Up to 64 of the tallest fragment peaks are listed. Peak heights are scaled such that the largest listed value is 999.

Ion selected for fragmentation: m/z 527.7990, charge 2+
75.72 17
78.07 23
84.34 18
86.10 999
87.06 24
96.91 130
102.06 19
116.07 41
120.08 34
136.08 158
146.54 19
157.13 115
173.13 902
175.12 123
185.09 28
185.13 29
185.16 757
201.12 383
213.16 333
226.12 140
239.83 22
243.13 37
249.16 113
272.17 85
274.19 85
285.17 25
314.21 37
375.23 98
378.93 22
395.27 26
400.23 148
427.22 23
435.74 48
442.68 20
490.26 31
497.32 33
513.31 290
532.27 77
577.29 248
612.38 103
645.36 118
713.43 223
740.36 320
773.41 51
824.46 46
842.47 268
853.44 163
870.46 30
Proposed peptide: ALPQIEEVR (prob. 99%)
Mods: none; Mass error: +1.5 ppm; Intensity explained: 27%
Explained peaks: 86.10 = immonium L/I, 102.06 = immonium E, 157.13 = a2, 175.12 = y1, 185.13 = b2, 274.19 = y2, 427.22 = y7-NH3^2+, 435.74 = y7^2+, 532.27 = y4, 645.36 = y5, 773.41 = y6, 853.44 = y7-NH3, 870.46 = y7
Another precursor seems to contribute: VLETVIQRP, charge 2, m/z 527.82; its peaks: 116.07 = y1, 213.16 = b2, 272.17 = y2, 400.23 = y3, 513.31 = y4, 612.38 = y5, 713.43 = y6, 842.47 = y7

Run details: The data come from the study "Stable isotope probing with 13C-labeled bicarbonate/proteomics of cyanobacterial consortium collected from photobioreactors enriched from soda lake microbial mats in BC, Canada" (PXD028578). Recorded for this sample: organism: cyanobacterial consortium (Candidatus Phormidium alkaliphilum with heterotrophic bacteria); material: cell pellet; treatment: 13C-bicarbonate (2% 13C); setting: stirred photobioreactor, 16:8 h light:dark. Protease: trypsin. The mass spectrometer used was Q Exactive, with HCD as the fragmentation method.